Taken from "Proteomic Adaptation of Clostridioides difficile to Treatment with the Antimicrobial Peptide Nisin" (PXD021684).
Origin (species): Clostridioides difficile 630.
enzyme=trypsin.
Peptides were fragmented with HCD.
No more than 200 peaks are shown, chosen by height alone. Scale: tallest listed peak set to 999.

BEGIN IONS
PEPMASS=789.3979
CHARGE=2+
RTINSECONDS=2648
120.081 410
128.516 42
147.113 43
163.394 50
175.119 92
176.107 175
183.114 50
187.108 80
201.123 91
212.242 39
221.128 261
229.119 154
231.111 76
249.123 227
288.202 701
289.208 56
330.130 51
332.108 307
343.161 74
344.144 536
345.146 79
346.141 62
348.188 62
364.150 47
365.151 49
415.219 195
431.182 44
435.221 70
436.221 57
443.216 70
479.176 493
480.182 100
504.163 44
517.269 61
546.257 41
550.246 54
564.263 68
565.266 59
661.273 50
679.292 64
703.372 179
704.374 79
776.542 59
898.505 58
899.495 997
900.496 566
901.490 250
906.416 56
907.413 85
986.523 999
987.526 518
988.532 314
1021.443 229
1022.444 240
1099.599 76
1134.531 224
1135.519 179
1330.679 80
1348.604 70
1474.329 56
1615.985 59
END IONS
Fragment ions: imm(F) = 120.081; y1 = 175.119; internal IS-H2O = 183.114; internal VS = 187.108; internal IS = 201.123; a2 = 221.128; internal DI = 229.119; b2-H2O = 231.111; b2 = 249.123; y2 = 288.202; y2+i = 289.208; internal TDD = 332.108; internal NDI = 343.161; internal DDI = 344.144; internal DDI+i = 345.146; b3-H2O = 346.141; b3 = 364.150; b4 = 479.176; b4+i = 480.182; y4 = 517.269; b6 = 679.292; y6 = 703.372; y6+i = 704.374; y8 = 899.495; y8+i = 900.496; y9 = 986.523; y9+i = 987.526; y9+2i = 988.532; y10 = 1099.599
Proposed peptides:
- FTDDISPVSVNDIR	0.90
Modifications: none
Elemental formula: C68H108N18O25
Monoisotopic mass: 1576.7733 Da
Precursor error: +5.0 ppm
Explained intensity: 73%
Measured neutral mass: 1576.781 Da
Residues the ladder does not order: F1-T2, P7-V8, S9-V10, N11-D12